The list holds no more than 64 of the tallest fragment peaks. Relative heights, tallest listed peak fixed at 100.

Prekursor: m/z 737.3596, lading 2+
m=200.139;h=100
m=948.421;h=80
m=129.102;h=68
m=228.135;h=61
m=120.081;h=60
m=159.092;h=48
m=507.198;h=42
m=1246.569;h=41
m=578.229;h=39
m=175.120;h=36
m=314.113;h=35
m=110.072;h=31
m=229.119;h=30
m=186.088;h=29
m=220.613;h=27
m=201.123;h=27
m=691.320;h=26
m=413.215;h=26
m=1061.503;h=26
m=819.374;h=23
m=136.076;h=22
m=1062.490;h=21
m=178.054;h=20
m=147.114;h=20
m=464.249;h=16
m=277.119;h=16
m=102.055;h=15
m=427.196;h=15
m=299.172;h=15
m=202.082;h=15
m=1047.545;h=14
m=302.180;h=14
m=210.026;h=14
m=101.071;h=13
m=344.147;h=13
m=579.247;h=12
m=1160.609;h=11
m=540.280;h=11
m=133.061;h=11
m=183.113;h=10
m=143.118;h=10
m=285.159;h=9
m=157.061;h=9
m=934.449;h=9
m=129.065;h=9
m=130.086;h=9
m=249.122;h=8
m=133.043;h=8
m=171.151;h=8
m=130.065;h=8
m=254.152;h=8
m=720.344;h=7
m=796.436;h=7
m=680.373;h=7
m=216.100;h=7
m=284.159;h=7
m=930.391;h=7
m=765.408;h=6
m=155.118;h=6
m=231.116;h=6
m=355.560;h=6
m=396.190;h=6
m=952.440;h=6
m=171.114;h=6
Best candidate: NLGQIEQLAGC[+57.0215]DR
ID confidence: confident, 99%
PTMs: carbamidomethylation on C11
Elemental formula: C59H100N20O22S
Monoisotopic mass: 1472.7042 Da
Error: +0.3 ppm
Backbone bonds with an ion: 9 of 12
Neutral mass: 1472.705 Da
Residues the ladder does not order: N1-L2, G10-D12
Fragment ions: 101.071 Q immonium | 102.055 E immonium | 133.043 C(cam) immonium | 175.120 y1 | 200.139 a2 | 228.135 b2 | 285.159 b3 | 299.172 int LGQ | 396.190 b4-17 | 413.215 b4 | 507.198 y4 | 578.229 y5 | 691.320 y6 | 819.374 y7 | 948.421 y8 | 1061.503 y9 | 1246.569 y11

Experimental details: Digestion of the proteins employed trypsin. Acquisition was done on Orbitrap Fusion. The software merged each recognised isotope cluster into one peak at charge 1.